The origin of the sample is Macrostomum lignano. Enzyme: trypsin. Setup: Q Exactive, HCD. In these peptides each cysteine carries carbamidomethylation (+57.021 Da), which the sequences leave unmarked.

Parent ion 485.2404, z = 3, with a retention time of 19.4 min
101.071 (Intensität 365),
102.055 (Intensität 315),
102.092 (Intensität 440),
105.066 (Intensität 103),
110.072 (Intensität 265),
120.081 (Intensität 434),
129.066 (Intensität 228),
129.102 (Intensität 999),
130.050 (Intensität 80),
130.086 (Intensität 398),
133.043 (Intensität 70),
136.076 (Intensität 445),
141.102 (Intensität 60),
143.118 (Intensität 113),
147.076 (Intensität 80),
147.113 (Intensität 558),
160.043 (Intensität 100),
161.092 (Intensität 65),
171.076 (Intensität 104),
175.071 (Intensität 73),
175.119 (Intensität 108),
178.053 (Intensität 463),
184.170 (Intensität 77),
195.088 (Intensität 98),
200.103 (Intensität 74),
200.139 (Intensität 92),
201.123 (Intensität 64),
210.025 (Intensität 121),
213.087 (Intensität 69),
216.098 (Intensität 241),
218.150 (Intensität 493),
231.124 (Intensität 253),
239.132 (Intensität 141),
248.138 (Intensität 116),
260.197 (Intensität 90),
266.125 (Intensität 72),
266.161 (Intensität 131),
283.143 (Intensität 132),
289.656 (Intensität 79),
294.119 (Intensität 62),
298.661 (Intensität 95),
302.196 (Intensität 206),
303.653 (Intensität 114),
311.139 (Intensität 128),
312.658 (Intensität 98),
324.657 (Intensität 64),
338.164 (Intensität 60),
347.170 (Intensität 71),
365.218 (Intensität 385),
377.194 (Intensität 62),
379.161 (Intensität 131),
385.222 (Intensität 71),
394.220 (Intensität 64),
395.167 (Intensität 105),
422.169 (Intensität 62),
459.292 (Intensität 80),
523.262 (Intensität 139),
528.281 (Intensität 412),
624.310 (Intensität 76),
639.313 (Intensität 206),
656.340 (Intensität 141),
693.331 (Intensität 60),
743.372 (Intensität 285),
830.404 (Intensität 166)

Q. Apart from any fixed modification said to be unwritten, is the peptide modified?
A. No, there is none to report.

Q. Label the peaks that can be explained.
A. imm Q 101.071, imm E 102.055, imm H 110.072, imm F 120.081, int GA 129.066, y1-H2O 129.102, y1-NH3 130.086, imm Y 136.076, int SS-CO 147.076, y1 147.113, int SS 175.071, int HG 195.088, y2-H2O 200.139, y2-NH3 201.123, int SQ 216.098, y2 218.150, int HGA 266.125, b2 266.161, int YF-CO 283.143, b6-H2O^2 303.653, int YF 311.139, b6^2 312.658, b7-H2O^2 347.170, y3 365.218, b4-NH3 377.194, int SQY 379.161, b4 394.220, int HGAE 395.167, b5 523.262, y4 528.281, b6 624.310, y5-NH3 639.313, y5 656.340, b7-H2O 693.331, y6 743.372, y7 830.404

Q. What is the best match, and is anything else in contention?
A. KHGAETSSQYFAK - secure, 99%